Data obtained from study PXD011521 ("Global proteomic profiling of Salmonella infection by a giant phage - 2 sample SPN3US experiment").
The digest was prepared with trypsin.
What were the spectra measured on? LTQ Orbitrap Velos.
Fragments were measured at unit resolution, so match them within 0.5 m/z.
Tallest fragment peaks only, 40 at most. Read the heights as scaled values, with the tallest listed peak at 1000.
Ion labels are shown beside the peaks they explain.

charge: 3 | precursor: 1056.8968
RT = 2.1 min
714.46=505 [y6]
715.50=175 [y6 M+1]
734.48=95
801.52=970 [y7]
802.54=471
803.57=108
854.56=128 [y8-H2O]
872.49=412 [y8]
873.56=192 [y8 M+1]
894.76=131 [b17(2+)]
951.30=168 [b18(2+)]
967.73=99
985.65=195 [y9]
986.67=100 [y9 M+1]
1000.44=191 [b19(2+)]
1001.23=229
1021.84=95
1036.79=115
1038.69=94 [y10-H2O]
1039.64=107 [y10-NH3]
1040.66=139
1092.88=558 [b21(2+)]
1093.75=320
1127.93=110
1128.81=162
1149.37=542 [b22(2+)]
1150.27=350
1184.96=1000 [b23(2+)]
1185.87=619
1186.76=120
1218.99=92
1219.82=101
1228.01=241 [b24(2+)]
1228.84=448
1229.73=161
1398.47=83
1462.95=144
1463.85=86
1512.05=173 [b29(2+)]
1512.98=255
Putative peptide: ALPIIIDC(+57.02)DPGHDDAIALVLALASPELEVK
ID confidence: probable
Other candidates: n/a
Molecular formula: C142H234N34O45S
Calculated monoisotopic mass: 3167.6788 Da
Mass error: -3.2 ppm
Share of listed intensity explained: 57%
Backbone bonds with an ion: 8 of 29